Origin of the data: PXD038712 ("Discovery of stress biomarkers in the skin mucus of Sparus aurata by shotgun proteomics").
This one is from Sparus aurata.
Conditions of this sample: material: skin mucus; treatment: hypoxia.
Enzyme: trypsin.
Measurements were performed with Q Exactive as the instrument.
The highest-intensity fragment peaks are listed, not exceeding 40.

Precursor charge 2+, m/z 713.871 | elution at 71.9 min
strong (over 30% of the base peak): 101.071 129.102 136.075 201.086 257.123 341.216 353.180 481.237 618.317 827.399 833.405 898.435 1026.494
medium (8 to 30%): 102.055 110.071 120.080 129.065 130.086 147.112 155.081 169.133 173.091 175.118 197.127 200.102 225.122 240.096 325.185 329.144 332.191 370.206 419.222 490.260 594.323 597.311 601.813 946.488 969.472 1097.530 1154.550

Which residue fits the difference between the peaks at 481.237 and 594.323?
Subtraction gives 113.086, which matches the residue mass of leucine or isoleucine (L/I) (113.084).

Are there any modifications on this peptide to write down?
The answer is yes: cyclisation to pyroglutamate on the N-terminus.

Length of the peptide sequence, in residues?
15 amino acid residues.

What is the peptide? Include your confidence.
[-17.0265]-QLQQISQGAASGGAK (99%)

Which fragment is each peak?
101.07 → Imm-Q
129.07 → internal-GA
129.10 → y1-H2O
130.09 → y1-NH3
147.11 → y1
197.13 → a2
200.10 → internal-GAA
225.12 → b2
257.12 → internal-QQ
325.19 → a3
332.19 → y4
353.18 → b3
370.21 → internal-LQQ
419.22 → y5
481.24 → b4
490.26 → y6
594.32 → b5
618.32 → y8
833.41 → y10
946.49 → y11

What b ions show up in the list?
b2, b3, b4 and b5.

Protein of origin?
Cytoplasmic dynein 1 heavy chain 1 (DYNC1H1, A0A671V6I0), residues 4483 to 4497.

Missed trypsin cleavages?
It has none.